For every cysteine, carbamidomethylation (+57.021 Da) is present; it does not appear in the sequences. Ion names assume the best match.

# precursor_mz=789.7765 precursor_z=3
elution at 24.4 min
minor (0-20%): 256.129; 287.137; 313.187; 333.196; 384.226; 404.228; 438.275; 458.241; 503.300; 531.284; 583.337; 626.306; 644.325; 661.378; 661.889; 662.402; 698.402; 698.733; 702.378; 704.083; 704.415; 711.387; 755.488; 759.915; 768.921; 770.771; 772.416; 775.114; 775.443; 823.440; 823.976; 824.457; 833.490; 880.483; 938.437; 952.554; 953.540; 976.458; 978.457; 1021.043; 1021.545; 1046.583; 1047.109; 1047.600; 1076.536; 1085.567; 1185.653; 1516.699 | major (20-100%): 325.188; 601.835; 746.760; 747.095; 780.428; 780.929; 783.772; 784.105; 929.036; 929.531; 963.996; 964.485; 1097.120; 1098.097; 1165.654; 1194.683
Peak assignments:
702.378 → y(6)
1165.654 → y(11)
583.337 → y(11)^2
661.378 → y(12)^2 +R
775.443 → y(14)^2 +VE
823.976 → y(15)^2 +P
929.036 → y(17)^2 +PL
704.083 → y(19)^3 +PR
1046.583 → b(9)
601.835 → b(10)^2 +R
833.490 → b(15)^2
1097.120 → b(20)^2
287.137 → y(2)-NH3
1047.109 → y(19)-NH3^2
1185.653 → b(10)-NH3
824.457 → b(15)-H2O^2
783.772 → precursor-H2O^3
784.105 → precursor-NH3^3
704.415 → y(19)^3+i
929.531 → y(17)^2+i
Shortlist: {"EQPRPLPVERPGPLVPTSLER": "90%"}
Mods: none
Calculated mass: 2366.3070 Da
Explained intensity: 37%
Cleavages seen: 8 of 20
From protein: Non-ribosomal peptide synthase (MXAN_4598, Q1D3K7)
Organism: Myxococcus xanthus
Order not shown by the fragments: E1-Q2, P3-R4, P5-L6, V8-E9, P11-V15, P16-E20

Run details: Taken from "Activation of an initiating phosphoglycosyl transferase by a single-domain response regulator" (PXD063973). Biological source: Myxococcus xanthus DK 1622. The sample: strain: DK1622 background; material: cells. The digestion used trypsin. Acquired on Orbitrap Exploris 480 with HCD.